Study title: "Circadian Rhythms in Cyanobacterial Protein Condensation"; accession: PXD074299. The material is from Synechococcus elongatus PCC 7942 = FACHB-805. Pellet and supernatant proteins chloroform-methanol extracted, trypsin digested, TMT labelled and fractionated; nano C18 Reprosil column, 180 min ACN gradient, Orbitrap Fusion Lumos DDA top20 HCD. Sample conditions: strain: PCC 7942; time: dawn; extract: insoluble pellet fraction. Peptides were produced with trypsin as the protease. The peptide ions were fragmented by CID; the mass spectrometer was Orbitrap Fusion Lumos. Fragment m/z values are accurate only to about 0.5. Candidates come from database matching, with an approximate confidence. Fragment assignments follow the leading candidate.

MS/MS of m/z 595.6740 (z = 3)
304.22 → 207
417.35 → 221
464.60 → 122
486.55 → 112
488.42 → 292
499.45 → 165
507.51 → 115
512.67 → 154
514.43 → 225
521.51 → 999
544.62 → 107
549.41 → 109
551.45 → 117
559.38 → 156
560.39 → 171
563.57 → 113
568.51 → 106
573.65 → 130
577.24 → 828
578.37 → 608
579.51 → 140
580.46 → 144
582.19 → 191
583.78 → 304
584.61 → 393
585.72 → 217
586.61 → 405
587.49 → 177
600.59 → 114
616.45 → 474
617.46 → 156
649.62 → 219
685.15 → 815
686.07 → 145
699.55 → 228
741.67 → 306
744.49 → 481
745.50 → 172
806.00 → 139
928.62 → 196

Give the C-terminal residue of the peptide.
Arginine, R.

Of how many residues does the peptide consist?
Number of residues: 14.

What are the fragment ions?
304.22: y2 +ER
417.35: y3 +L
488.42: y4 +A
616.45: y5 +Q
744.49: y6 +Q
486.55: y8++ +NL
499.45: b3 +[TMT6plex]-GVL
600.59: b4 +T
699.55: b5 +V
928.62: b7 +DN
521.51: b8++ +L
649.62: b10++ +QQ
685.15: b11++ +A
741.67: b12++ +L
806.00: b13++ +E
617.46: y5 iso1
745.50: y6 iso1

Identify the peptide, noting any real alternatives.
[TMT6plex]-GVLTVDNLQQALER
P(correct): 99%

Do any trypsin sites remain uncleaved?
No missed sites.